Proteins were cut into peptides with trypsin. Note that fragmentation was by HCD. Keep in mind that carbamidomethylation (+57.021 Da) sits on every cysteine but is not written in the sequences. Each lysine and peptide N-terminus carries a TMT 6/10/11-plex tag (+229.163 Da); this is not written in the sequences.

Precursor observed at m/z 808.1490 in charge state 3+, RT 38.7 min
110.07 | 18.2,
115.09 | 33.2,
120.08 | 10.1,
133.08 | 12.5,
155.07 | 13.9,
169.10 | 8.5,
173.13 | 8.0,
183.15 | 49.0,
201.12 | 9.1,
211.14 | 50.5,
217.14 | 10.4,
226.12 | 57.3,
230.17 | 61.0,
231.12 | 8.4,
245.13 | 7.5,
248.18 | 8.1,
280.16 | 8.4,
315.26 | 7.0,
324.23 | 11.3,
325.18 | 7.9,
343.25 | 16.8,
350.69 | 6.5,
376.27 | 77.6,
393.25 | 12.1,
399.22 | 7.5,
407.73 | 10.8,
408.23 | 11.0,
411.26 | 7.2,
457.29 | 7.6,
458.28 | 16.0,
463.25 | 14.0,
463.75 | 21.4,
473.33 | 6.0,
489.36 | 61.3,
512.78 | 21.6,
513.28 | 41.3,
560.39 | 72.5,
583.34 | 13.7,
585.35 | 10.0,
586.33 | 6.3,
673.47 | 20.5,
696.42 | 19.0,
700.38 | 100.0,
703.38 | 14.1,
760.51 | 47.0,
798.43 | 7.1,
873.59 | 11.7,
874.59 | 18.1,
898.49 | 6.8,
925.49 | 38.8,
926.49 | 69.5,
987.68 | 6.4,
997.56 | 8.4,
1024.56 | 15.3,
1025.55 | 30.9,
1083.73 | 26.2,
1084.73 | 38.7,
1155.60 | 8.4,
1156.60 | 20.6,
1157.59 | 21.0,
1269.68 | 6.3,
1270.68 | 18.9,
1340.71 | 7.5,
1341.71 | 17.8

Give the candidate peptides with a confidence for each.
INQDPQVMLAPLISIALK
Conf.: 0.99
Alternative assignments: none found

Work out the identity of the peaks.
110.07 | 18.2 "unknown",
115.09 | 33.2 "unknown",
120.08 | 10.1 "unknown",
133.08 | 12.5 "unknown",
155.07 | 13.9 "unknown",
169.10 | 8.5 "unknown",
173.13 | 8.0 "unknown",
183.15 | 49.0 "unknown",
201.12 | 9.1 "unknown",
211.14 | 50.5 "unknown",
217.14 | 10.4 "unknown",
226.12 | 57.3 "unknown",
230.17 | 61.0 "intact tag",
231.12 | 8.4 "unknown",
245.13 | 7.5 "unknown",
248.18 | 8.1 "unknown",
280.16 | 8.4 "unknown",
315.26 | 7.0 "a1",
324.23 | 11.3 "internal PLI",
325.18 | 7.9 "internal PQV",
343.25 | 16.8 "b1",
350.69 | 6.5 "unknown",
376.27 | 77.6 "y1",
393.25 | 12.1 "unknown",
399.22 | 7.5 "unknown",
407.73 | 10.8 "unknown",
408.23 | 11.0 "unknown",
411.26 | 7.2 "internal PLIS",
457.29 | 7.6 "b2",
458.28 | 16.0 "unknown",
463.25 | 14.0 "unknown",
463.75 | 21.4 "unknown",
473.33 | 6.0 "unknown",
489.36 | 61.3 "y2",
512.78 | 21.6 "unknown",
513.28 | 41.3 "unknown",
560.39 | 72.5 "y3",
583.34 | 13.7 "unknown",
585.35 | 10.0 "b3",
586.33 | 6.3 "unknown",
673.47 | 20.5 "y4",
696.42 | 19.0 "unknown",
700.38 | 100.0 "b4",
703.38 | 14.1 "unknown",
760.51 | 47.0 "y5",
798.43 | 7.1 "unknown",
873.59 | 11.7 "y6",
874.59 | 18.1 "unknown",
898.49 | 6.8 "unknown",
925.49 | 38.8 "b6",
926.49 | 69.5 "unknown",
987.68 | 6.4 "unknown",
997.56 | 8.4 "unknown",
1024.56 | 15.3 "b7",
1025.55 | 30.9 "unknown",
1083.73 | 26.2 "y8",
1084.73 | 38.7 "unknown",
1155.60 | 8.4 "b8",
1156.60 | 20.6 "unknown",
1157.59 | 21.0 "unknown",
1269.68 | 6.3 "unknown",
1270.68 | 18.9 "unknown",
1340.71 | 7.5 "unknown",
1341.71 | 17.8 "unknown"

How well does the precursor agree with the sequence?
The expected m/z is 808.1551, making the error -7.6 ppm.

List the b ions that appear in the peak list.
b1, b2, b3, b4, b6, b7 and b8.

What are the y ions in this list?
y1, y2, y3, y4, y5, y6 and y8.

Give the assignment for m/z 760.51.
m/z 760.51 represents y5, namely the last 5 residues (SIALK), charge 1+.